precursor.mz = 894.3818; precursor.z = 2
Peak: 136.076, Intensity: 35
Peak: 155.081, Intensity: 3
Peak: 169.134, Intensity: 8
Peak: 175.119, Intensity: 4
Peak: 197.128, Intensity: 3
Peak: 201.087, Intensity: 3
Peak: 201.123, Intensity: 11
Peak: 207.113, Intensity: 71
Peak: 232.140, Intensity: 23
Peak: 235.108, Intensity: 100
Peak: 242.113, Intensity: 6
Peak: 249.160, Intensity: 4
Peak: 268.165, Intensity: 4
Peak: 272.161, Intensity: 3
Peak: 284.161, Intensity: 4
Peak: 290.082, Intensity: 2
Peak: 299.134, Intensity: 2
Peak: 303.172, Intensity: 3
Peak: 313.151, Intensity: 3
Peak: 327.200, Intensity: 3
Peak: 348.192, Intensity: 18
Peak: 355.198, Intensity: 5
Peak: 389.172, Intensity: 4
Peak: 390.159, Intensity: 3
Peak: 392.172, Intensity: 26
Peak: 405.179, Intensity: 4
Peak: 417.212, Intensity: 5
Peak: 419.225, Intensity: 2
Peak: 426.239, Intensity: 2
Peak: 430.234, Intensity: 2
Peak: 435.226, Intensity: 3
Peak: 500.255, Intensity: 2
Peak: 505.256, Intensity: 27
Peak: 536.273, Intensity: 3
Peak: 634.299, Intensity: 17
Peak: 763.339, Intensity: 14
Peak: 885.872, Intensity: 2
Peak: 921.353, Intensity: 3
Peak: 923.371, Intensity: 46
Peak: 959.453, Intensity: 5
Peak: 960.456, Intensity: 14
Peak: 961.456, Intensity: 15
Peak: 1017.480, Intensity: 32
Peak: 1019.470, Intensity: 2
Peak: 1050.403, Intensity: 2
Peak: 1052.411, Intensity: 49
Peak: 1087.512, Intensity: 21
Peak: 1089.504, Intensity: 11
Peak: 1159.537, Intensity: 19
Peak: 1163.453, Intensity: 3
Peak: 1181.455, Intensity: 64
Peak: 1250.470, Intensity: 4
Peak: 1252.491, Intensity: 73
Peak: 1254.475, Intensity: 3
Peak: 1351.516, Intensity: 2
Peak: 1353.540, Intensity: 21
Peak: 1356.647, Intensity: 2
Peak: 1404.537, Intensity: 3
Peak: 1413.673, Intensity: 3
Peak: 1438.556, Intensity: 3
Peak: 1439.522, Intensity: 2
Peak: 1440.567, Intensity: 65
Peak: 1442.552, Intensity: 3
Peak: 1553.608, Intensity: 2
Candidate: AYISTAEEC[+57.0215]EELC[+57.0215]GR
How sure: almost certain
Modified residues: carbamidomethylation on C9 and carbamidomethylation on C13
Precursor error: -0.6 ppm
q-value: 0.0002
From protein: Acetyl-CoA carboxylase, putative (Tb08.10K10.720, Q57YR7)
Location: 196-210
Observed mass: 1786.749 Da
Explained peaks: Imm-Y = 136.076 | y1 = 175.119 | AE internal = 201.087 | IS internal = 201.123 | a2 = 207.113 | y2 = 232.140 | b2 = 235.108 | EC[+57.0215] internal = 290.082 | b3 = 348.192 | y3 = 392.172 | b4-H2O = 417.212 | b4 = 435.226 | y4 = 505.256 | b5 = 536.273 | y5 = 634.299 | y6 = 763.339 | p-NH3 2+ = 885.872 | y7 = 923.371 | y8 = 1052.411 | y9-H2O = 1163.453 | y9 = 1181.455 | y10 = 1252.491 | y11 = 1353.540 | y12 = 1440.567

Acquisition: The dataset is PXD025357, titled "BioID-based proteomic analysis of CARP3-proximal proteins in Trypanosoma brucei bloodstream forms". Species: Trypanosoma brucei. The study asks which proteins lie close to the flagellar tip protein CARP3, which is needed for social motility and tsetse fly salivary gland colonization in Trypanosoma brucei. The peptides result from digestion with trypsin. The instrument used was Q Exactive. Multiply charged fragments may be listed at their singly charged m/z, since the data were charge-deconvoluted.